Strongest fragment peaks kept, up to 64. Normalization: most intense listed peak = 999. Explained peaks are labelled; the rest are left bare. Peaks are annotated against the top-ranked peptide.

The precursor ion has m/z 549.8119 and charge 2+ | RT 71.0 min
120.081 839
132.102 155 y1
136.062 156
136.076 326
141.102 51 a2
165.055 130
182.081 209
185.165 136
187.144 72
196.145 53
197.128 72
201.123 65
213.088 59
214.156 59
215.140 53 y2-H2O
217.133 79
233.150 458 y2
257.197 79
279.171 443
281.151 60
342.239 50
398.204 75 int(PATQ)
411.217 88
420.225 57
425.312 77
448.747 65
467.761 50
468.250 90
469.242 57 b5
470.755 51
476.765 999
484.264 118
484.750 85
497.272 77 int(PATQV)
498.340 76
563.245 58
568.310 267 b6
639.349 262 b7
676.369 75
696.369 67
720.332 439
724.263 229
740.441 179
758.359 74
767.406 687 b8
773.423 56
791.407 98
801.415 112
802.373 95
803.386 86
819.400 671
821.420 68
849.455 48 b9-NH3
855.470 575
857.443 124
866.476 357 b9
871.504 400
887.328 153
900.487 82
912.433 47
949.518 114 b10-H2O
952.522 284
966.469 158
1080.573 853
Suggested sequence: APATQVAQVTL
Est. probability: 99%
Alternatives: none in contention
Modified residues: none

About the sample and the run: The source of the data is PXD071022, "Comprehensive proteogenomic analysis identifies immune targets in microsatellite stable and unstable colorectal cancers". Source organism: Homo sapiens. Sample conditions: material: primary tumor tissue (colon); clinical group: gastrointestinal stromal tumor; extract: HLA class I peptides (W6/32 immunoprecipitation). Protease treatment was omitted before the peptides were measured. Acquisition was done on Orbitrap Ascend.